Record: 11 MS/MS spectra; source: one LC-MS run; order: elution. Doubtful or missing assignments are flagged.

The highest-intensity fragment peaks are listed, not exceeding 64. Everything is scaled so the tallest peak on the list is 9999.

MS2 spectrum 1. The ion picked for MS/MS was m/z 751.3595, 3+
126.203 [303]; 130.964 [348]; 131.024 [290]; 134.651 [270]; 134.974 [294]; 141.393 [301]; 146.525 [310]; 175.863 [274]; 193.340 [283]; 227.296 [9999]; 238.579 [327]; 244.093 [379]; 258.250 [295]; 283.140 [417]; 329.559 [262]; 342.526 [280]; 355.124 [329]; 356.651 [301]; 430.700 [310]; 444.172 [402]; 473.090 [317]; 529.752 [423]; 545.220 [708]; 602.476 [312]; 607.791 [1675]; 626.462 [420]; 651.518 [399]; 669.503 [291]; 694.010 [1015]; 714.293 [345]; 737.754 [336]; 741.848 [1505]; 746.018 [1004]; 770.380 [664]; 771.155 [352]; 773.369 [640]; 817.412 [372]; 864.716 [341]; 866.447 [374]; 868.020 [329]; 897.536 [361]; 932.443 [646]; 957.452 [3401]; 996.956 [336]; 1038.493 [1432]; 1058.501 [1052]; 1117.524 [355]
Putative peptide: GDVGIRGDPGNPGQDSQERGP[Oxidation]K (confidence 0.30) or other (confidence 0.70)
Explained peaks: [(607.79, "y11^2+"), (694.01, "y20^3+"), (741.85, "y14^2+"), (770.38, "b8"), (817.41, "y7"), (932.44, "y8"), (996.96, "b20^2+"), (1038.49, "b11"), (1117.52, "y10")]

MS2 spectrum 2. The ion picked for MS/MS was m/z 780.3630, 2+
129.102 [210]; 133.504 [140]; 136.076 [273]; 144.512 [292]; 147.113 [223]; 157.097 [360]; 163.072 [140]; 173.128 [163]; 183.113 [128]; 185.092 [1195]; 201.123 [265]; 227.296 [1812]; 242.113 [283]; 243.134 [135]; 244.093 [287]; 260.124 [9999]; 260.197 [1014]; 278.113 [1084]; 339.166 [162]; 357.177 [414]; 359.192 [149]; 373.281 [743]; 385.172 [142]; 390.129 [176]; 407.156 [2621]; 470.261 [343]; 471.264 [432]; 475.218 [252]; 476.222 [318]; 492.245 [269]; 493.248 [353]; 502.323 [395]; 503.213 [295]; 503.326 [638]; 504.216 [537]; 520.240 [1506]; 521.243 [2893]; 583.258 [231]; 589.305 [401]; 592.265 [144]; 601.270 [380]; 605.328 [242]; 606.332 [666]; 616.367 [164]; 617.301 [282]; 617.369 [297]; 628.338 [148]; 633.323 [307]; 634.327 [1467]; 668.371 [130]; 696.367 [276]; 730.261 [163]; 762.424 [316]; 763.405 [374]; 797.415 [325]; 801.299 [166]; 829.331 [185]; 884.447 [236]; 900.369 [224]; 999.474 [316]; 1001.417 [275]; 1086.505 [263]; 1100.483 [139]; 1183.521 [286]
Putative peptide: VTTVASHTSDSDVPSG (confidence 0.99)
Explained peaks: [(163.07, "y2"), (173.13, "a2"), (183.11, "b2-H2O"), (201.12, "b2"), (242.11, "y3-H2O"), (260.12, "y3"), (359.19, "y4"), (592.27, "b12-H2O^2+"), (601.27, "b12^2+"), (668.37, "a7"), (696.37, "b7"), (797.42, "b8"), (884.45, "b9"), (999.47, "b10"), (1001.42, "y10"), (1086.51, "b11"), (1183.52, "b12-H2O")]

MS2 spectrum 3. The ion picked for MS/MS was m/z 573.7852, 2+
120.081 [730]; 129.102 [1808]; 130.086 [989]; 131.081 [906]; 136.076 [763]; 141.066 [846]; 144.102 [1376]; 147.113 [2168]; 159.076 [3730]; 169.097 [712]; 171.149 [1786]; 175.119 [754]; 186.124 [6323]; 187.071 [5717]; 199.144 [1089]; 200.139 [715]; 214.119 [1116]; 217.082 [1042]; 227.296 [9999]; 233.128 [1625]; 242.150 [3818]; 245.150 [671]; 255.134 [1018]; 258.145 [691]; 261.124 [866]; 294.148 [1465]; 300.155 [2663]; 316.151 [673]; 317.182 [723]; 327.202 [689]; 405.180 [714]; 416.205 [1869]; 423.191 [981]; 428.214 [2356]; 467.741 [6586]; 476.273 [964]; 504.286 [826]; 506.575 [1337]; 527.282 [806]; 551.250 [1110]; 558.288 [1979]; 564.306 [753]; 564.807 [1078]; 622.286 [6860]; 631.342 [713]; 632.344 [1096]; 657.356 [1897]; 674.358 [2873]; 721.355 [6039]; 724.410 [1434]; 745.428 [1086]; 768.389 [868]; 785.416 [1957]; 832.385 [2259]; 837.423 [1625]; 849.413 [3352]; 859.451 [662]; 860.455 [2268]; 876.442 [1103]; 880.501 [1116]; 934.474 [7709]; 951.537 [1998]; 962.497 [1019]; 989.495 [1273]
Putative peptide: ASEDLQDLQK (confidence 0.70) or other (confidence 0.30)
Explained peaks: [(129.10, "y1-H2O"), (130.09, "y1-NH3"), (131.08, "a2"), (141.07, "b2-H2O"), (147.11, "y1"), (159.08, "b2"), (258.15, "y2-NH3"), (631.34, "y5"), (859.45, "y7")]

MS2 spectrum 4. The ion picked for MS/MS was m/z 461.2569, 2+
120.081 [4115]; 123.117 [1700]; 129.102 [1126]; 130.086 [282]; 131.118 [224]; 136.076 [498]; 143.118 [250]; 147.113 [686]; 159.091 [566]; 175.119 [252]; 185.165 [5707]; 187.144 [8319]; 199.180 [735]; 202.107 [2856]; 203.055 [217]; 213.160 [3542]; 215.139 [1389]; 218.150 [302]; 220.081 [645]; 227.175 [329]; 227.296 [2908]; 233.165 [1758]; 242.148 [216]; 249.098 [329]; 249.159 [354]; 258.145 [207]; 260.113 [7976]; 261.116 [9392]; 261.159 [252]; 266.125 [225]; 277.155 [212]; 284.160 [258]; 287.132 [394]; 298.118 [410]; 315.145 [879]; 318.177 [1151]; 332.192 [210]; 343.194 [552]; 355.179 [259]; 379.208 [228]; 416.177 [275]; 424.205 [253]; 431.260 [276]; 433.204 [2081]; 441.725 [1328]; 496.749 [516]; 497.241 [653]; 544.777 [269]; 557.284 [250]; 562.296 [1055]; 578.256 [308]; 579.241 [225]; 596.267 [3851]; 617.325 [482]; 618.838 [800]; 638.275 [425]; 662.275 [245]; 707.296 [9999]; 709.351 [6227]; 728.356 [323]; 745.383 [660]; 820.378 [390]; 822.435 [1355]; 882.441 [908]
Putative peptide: unknown

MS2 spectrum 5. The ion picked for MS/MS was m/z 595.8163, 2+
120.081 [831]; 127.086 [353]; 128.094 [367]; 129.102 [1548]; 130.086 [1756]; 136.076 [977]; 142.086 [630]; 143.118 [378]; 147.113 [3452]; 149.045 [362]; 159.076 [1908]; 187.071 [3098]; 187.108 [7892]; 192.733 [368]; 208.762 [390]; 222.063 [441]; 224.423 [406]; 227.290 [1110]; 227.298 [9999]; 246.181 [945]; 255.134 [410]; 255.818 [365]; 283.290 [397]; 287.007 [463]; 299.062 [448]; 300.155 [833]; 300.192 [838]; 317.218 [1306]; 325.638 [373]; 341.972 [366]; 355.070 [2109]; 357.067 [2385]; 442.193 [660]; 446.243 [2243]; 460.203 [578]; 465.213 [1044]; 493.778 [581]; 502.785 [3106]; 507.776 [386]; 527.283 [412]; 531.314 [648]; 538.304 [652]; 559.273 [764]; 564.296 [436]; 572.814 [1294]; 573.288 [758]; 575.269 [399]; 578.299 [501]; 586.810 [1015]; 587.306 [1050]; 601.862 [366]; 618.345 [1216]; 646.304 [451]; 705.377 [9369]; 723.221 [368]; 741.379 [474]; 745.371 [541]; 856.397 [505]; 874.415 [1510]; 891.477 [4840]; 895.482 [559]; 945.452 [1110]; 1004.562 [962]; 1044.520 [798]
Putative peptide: DALK[Carboxymethyl]SSVDAVK (confidence 0.75) or other (confidence 0.25)
Explained peaks: [(129.10, "y1-H2O"), (130.09, "y1-NH3"), (147.11, "y1"), (159.08, "a2"), (187.07, "b2"), (187.11, "internal SV"), (246.18, "y2"), (300.16, "b3"), (300.19, "y3-NH3"), (317.22, "y3"), (446.24, "y8^2+"), (493.78, "y9-H2O^2+"), (502.79, "y9^2+"), (531.31, "y5"), (538.30, "y10^2+"), (573.29, "b5"), (586.81, "precursor-H2O^2+"), (587.31, "precursor-NH3^2+"), (618.35, "y6"), (705.38, "y7"), (741.38, "b7-H2O"), (856.40, "b8-H2O"), (874.42, "b8"), (891.48, "y8"), (945.45, "b9"), (1004.56, "y9"), (1044.52, "b10")]

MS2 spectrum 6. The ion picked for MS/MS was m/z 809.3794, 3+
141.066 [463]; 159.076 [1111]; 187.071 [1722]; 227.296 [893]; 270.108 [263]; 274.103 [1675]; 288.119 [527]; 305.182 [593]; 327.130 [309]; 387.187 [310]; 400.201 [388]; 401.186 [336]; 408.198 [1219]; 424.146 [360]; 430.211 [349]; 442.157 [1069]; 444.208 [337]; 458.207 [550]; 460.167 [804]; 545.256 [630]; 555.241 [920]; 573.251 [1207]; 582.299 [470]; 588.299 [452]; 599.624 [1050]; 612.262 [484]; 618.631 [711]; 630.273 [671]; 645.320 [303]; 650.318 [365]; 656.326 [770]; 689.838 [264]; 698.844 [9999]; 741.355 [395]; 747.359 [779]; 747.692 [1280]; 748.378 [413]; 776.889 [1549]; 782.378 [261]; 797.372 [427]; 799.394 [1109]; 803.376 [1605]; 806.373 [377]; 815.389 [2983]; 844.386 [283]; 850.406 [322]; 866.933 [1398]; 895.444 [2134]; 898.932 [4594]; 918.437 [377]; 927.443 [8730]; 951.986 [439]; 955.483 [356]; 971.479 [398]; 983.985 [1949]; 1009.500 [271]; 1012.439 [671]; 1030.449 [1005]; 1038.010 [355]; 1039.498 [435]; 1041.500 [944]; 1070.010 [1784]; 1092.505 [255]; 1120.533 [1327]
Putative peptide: GETGDLGPM[Oxidation]GVPGRDGVP[Oxidation]GGPGETGK (confidence 0.70) or other (confidence 0.30)
Explained peaks: [(159.08, "a2"), (187.07, "b2"), (270.11, "b3-H2O"), (274.10, "internal TGD"), (288.12, "b3"), (305.18, "y3"), (327.13, "b4-H2O"), (387.19, "internal TGDL"), (401.19, "internal PM[Oxidation]GV"), (408.20, "y9^2+"), (442.16, "b5-H2O"), (460.17, "b5"), (545.26, "a6"), (555.24, "b6-H2O"), (573.25, "b6"), (582.30, "internal PGRDGV"), (588.30, "y6"), (612.26, "b7-H2O"), (630.27, "b7"), (645.32, "y7"), (650.32, "y14^2+"), (689.84, "y15-H2O^2+"), (698.84, "y15^2+"), (747.36, "y24^3+"), (747.69, "y24^3+ M+1"), (748.38, "y16^2+"), (776.89, "y17^2+"), (797.37, "y9-H2O"), (803.38, "precursor-H2O^3+"), (806.37, "b17^2+"), (815.39, "y9"), (850.41, "y18^2+"), (866.93, "y19-CH4SO^2+"), (895.44, "y20-CH4SO^2+"), (898.93, "y19^2+"), (918.44, "y20-H2O^2+"), (927.44, "y20^2+"), (951.99, "y21-CH4SO^2+"), (971.48, "y11"), (983.99, "y21^2+"), (1009.50, "y22-CH4SO^2+"), (1012.44, "b11-H2O"), (1030.45, "b11"), (1038.01, "y23-CH4SO^2+"), (1041.50, "y22^2+"), (1070.01, "y23^2+"), (1120.53, "y24^2+")]

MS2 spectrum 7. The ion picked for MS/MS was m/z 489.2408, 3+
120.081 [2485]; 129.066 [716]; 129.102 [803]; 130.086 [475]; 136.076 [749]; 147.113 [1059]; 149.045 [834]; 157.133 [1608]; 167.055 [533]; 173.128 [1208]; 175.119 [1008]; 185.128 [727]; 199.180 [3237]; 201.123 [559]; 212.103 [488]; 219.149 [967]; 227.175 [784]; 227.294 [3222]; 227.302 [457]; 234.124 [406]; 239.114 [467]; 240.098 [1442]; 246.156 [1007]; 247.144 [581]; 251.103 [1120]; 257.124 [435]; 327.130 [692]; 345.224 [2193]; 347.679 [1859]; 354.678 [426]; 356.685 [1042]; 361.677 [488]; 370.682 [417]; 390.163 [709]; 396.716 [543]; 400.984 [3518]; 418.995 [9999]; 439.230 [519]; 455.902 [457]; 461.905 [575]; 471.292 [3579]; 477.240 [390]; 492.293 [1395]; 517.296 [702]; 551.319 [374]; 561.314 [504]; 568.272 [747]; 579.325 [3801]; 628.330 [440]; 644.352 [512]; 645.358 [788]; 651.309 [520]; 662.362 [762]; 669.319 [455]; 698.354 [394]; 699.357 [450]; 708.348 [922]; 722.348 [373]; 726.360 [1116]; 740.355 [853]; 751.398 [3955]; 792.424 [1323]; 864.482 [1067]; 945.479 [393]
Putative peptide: QQSLET[Dehydrated]AM[Oxidation]SFVAR (confidence 0.60) or QQSLE[Dehydrated]TAM[Oxidation]SFVAR (confidence 0.25)
Explained peaks, taking the likeliest candidate: [(120.08, "imm. F"), (175.12, "y1"), (239.11, "b2-H2O"), (240.10, "b2-NH3"), (246.16, "y2"), (257.12, "b2"), (327.13, "b3-NH3"), (345.22, "y3"), (354.68, "y6-H2O^2+"), (439.23, "b4-H2O"), (492.29, "y4"), (561.31, "y5-H2O"), (568.27, "b5-H2O"), (579.33, "y5"), (651.31, "b6-H2O"), (662.36, "y6-CH4SO"), (669.32, "b6"), (708.35, "y6-H2O"), (722.35, "b7-H2O"), (726.36, "y6"), (740.36, "b7"), (945.48, "y9-CH4SO")]

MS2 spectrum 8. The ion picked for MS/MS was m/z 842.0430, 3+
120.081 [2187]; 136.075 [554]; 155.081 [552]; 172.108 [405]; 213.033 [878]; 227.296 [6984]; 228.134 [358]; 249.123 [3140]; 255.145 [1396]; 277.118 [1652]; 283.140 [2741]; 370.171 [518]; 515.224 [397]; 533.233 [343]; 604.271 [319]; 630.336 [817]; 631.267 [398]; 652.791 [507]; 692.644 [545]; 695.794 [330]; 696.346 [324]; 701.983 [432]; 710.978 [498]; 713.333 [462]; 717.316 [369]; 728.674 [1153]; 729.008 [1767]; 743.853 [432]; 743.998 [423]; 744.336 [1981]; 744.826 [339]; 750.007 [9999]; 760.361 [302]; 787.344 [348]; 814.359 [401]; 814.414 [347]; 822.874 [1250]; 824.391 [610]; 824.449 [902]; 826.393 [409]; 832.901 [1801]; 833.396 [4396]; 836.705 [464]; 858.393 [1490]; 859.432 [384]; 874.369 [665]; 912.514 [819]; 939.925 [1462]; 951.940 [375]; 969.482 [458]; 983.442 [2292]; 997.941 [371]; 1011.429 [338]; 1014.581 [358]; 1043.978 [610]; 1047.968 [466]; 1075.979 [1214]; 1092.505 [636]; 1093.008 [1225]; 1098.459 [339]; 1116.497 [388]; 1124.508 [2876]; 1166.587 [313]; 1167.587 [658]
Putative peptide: FEPGQSYAGVVQYSHSQM[Oxidation]QEHV (confidence 0.99)
Explained peaks: [(120.08, "imm. F"), (136.08, "imm. Y"), (228.13, "internal AGV"), (249.12, "a2"), (255.15, "y2"), (277.12, "b2"), (283.14, "internal PGQ"), (370.17, "internal PGQS"), (533.23, "internal PGQSY"), (604.27, "internal PGQSYA"), (631.27, "y10^2+"), (744.83, "y12^2+"), (750.01, "y20^3+"), (787.34, "y6"), (814.36, "y14-NH3^2+"), (822.87, "y14^2+"), (826.39, "y15-CH4SO^2+"), (858.39, "y15^2+"), (874.37, "y7"), (939.93, "y16^2+"), (983.44, "y17^2+"), (997.94, "b18-H2O^2+"), (1011.43, "y8"), (1043.98, "y19-CH4SO^2+"), (1075.98, "y19^2+"), (1092.51, "y20-CH4SO^2+"), (1093.01, "y20-CH4SO^2+ M+1"), (1098.46, "y9"), (1124.51, "y20^2+")]

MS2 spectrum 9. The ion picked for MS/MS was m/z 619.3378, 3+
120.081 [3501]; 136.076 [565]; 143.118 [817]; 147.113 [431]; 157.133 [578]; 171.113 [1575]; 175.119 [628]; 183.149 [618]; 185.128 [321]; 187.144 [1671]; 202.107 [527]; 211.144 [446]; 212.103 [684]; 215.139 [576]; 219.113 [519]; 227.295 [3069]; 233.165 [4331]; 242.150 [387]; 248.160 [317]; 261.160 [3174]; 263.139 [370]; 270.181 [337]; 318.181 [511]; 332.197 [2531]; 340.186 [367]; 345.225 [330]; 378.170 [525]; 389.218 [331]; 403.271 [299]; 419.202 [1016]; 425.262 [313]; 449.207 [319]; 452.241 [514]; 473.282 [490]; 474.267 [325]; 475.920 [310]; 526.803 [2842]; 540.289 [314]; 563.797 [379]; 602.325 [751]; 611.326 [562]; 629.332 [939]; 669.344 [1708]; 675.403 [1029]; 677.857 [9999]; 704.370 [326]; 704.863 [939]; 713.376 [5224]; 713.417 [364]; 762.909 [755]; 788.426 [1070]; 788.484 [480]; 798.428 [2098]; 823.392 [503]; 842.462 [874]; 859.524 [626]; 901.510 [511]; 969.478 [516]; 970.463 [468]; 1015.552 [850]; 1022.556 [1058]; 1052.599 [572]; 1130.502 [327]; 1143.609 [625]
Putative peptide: LFAVAPNQNLK[Carboxymethyl]EQGLR (confidence 0.75) or other (confidence 0.25)
Explained peaks: [(120.08, "imm. F"), (143.12, "internal AV-CO"), (171.11, "internal AV"), (175.12, "y1"), (212.10, "internal PN"), (219.11, "internal FA"), (233.17, "a2"), (242.15, "internal AVA"), (261.16, "b2"), (318.18, "internal FAV"), (332.20, "b3"), (345.23, "y3"), (389.22, "internal FAVA"), (473.28, "y4"), (563.80, "y9-NH3^2+"), (602.33, "y5"), (629.33, "y10^2+"), (669.34, "y11-NH3^2+"), (677.86, "y11^2+"), (704.37, "y12-H2O^2+"), (704.86, "y12-NH3^2+"), (713.38, "y12^2+"), (762.91, "y13^2+"), (788.43, "y6"), (798.43, "y14^2+"), (901.51, "y7"), (1015.55, "y8"), (1143.61, "y9")]

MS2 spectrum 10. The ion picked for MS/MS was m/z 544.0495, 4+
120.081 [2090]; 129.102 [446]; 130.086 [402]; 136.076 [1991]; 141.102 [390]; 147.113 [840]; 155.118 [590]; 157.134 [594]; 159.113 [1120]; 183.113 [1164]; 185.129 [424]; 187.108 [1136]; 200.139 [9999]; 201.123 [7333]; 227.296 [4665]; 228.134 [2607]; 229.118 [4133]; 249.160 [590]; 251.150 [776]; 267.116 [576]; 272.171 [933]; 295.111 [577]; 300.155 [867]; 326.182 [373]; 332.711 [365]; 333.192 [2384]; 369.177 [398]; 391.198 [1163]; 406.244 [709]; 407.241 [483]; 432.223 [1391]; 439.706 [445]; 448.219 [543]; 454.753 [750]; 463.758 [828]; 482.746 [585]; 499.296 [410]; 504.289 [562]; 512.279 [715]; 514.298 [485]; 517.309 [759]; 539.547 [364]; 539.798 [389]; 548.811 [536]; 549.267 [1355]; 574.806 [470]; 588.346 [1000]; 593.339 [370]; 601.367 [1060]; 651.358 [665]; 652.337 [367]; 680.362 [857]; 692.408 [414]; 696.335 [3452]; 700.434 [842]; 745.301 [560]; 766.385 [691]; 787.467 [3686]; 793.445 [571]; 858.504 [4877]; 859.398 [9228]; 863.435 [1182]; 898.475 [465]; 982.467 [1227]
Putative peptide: HLGVK[Carboxymethyl]VFSVAITPDHLEPR (confidence 0.75) or other (confidence 0.25)
Explained peaks: [(120.08, "imm. F"), (251.15, "b2"), (272.17, "y2"), (326.18, "y5^2+"), (407.24, "b4"), (432.22, "y7^2+"), (454.75, "b8-H2O^2+"), (463.76, "b8^2+"), (482.75, "y8^2+"), (504.29, "b9-H2O^2+"), (514.30, "y4"), (539.55, "precursor-H2O^4+"), (539.80, "precursor-NH3^4+"), (548.81, "b10^2+"), (574.81, "y10^2+"), (593.34, "b5"), (651.36, "y5"), (692.41, "b6"), (766.39, "y6"), (863.44, "y7")]

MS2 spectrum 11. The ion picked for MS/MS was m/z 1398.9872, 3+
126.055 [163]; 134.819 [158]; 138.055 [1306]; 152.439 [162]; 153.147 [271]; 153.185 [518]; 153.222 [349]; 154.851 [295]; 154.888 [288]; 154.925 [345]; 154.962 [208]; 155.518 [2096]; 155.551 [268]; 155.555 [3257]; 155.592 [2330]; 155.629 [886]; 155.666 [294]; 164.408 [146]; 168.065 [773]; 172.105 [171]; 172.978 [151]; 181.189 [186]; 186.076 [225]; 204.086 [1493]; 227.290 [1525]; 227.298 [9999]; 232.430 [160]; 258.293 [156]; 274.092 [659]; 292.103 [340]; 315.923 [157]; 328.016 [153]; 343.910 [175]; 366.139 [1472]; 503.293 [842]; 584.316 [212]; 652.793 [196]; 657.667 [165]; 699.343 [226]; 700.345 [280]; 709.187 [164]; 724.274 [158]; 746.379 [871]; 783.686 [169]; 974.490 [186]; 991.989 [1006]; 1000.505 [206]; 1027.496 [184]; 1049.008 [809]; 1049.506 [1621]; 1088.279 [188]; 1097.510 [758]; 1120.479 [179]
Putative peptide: EQGLRDIASTPHELYRN[Deamidated]DYATM[Oxidation]LPDSTEIDQDTINR (confidence 0.60) or other (confidence 0.40)
Explained peaks: [(503.29, "y4"), (584.32, "b5"), (699.34, "b6"), (746.38, "y6"), (974.49, "y8"), (1049.01, "b18^2+"), (1049.51, "b18^2+ M+1")]

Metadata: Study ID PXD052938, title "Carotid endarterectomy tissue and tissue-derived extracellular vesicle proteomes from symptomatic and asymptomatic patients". The sample was prepared from Homo sapiens. Carotid endarterectomy specimens from symptomatic and asymptomatic patients were dissected into the maximally diseased plaque zone and adjacent marginal zones. Extracellular vesicles were isolated from each region and profiled by label-free proteomics alongside a subset of intact tissues. The aim is to see how the plaque vesicle proteome differs by symptom status and tissue region. Tissue was pulverised and extracted in RIPA buffer. EVs were isolated by collagenase digestion, size exclusion chromatography and density gradient ultracentrifugation. Digestion used the PreOmics iST kit (Lys-C/trypsin). Label-free LC-MS/MS was run on an Orbitrap Exploris 480. Peptides were generated by digestion with trypsin. Run on Orbitrap Exploris 480, fragmented with HCD.